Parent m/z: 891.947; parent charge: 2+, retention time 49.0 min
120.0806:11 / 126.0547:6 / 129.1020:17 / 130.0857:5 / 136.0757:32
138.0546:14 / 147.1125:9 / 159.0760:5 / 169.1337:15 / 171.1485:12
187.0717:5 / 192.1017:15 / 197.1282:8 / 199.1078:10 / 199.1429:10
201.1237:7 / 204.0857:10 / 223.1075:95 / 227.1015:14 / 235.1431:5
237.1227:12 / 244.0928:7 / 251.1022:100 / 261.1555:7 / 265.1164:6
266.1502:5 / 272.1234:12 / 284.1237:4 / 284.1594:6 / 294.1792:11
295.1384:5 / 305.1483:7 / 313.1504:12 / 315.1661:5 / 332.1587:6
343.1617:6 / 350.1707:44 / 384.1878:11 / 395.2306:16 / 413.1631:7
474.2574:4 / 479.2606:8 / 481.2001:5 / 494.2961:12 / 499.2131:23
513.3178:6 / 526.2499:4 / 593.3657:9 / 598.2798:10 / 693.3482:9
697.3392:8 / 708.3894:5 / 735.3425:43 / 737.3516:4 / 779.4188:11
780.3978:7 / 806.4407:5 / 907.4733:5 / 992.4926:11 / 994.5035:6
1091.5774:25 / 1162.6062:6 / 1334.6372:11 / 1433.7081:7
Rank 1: SYVVGDAPSQADVVTFK - firm, 99%
Molecular formula: C80H123N19O27
Calculated monoisotopic mass: 1781.8836 Da
Backbone bonds with an ion: 14 of 16
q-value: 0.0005
Residues the ladder does not order: S1-Y2, G5-D6
Fragment assignments:
147.1125	y_1
294.1792	y_2
395.2306	y_3
494.2961	y_4
593.3657	y_5
708.3894	y_6
779.4188	y_7
907.4733	y_8
994.5035	y_9
1091.5774	y_10
1162.6062	y_11
1334.6372	y_13
1433.7081	y_14
251.1022	b_2
350.1707	b_3
129.1020	y_1-H2O
130.0857	y_1-NH3
332.1587	b_3-H2O
223.1075	a_2
159.0760	int. DA-CO
171.1485	int. VV-CO
187.0717	int. DA
199.1429	int. VV
201.1237	int. VT
244.0928	int. GDA
272.1234	int. VGD
284.1237	int. DAP
295.1384	int. PSQ-H2O
313.1504	int. PSQ
343.1617	int. VGDA
384.1878	int. APSQ
499.2131	int. PSQAD
598.2798	int. PSQADV
120.0806	imm F
136.0757	imm Y

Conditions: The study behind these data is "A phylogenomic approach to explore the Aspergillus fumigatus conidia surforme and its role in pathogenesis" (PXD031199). Experimental condition: material: conidial surface peptides (trypsin shaving); medium: potato dextrose agar. Enzymatic digestion was performed using trypsin. For these measurements the instrument was Q Exactive HF.